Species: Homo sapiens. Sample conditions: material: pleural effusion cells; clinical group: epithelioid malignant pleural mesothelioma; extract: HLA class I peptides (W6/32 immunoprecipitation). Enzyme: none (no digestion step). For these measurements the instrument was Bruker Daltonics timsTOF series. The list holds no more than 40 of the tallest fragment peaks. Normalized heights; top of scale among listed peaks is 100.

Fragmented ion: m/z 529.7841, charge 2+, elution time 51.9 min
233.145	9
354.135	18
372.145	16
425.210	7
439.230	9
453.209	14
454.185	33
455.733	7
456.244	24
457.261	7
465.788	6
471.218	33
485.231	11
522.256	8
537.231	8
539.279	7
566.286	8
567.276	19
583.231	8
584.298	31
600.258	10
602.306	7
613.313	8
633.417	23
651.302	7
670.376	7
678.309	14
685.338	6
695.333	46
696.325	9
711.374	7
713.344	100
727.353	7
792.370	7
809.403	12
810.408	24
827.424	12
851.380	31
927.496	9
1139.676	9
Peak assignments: 233.145: y2, 354.135: b3-H2O, 372.145: b3, 453.209: b4-H2O, 454.185: b4-NH3, 456.244: internal ENVL, 457.261: y4-H2O, 471.218: b4, 566.286: b5-H2O, 567.276: b5-NH3, 584.298: b5, 685.338: a6, 695.333: b6-H2O, 696.325: b6-NH3, 713.344: b6, 809.403: b7-NH3, 927.496: b8
Best hit: QENVLEITL
Confidence: 0.99
Mods: none
Calculated mass: 1057.5655 Da
Precursor error: -11.2 ppm
Matched intensity: 62%
Bond coverage: 6 of 8
Observed mass: 1057.554 Da
Order not shown by the fragments: Q1-N3